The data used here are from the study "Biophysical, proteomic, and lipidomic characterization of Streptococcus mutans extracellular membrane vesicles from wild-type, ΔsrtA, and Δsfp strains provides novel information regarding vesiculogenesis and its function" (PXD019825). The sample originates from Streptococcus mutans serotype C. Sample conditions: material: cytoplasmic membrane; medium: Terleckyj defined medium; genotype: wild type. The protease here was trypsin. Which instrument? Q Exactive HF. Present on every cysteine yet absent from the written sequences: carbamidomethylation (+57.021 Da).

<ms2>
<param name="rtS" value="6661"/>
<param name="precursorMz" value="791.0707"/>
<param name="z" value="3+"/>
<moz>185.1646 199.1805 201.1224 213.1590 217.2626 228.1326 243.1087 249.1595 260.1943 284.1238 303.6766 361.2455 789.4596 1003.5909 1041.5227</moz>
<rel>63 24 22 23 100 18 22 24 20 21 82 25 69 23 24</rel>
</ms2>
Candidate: VINQYEGTDNSFTISDLITIK
Est. probability: 90%
Molecular formula: C105H167N25O37
Theoretical neutral mass: 2370.1955 Da
Error: -2.2 ppm
Share of listed intensity explained: 40%
Backbone bonds with an ion: 5 of 20
Source protein: Dynamin N-terminal domain-containing protein (SMU_682, Q8DV34)
Species: Streptococcus mutans
Observed mass: 2370.190 Da
Fragment ions: 260.1943: y2, 361.2455: y3, 789.4596: y7, 1003.5909: y9, 213.1590: b2, 185.1646: a2